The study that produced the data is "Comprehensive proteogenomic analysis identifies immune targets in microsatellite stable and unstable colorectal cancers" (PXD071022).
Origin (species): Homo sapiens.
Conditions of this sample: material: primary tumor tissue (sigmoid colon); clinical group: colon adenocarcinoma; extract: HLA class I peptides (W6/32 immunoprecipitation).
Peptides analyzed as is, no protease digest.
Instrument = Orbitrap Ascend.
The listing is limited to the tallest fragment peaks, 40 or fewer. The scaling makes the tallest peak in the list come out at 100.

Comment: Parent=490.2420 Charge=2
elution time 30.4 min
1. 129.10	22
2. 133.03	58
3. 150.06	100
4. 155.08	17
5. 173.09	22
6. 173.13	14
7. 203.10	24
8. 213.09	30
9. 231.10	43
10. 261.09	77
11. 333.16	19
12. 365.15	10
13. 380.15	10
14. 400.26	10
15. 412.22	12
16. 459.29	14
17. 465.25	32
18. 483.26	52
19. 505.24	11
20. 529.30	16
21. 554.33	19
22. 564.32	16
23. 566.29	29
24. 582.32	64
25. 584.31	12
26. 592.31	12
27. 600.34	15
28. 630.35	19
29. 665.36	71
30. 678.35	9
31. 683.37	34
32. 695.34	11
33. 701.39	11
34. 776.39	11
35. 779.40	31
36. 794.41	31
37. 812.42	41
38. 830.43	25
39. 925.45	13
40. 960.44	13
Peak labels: 150.06 (y1), 380.15 (y3), 678.35 (y6), 779.40 (y7), 600.34 (b6), 701.39 (b7), 830.43 (b8), 261.09 (y2-H2O), 412.22 (b4-H2O), 483.26 (b5-H2O), 582.32 (b6-H2O), 683.37 (b7-H2O), 812.42 (b8-H2O), 173.09 (a2), 203.10 (internal-TE-CO), 213.09 (internal-TE-H2O), 231.10 (internal-TE), 400.26 (internal-TKAV)
Best match: EATKAVTEM
Posterior probability: 0.99
Modified residues: none | Intensity explained: 56% | Backbone bonds with an ion: 5 of 8 | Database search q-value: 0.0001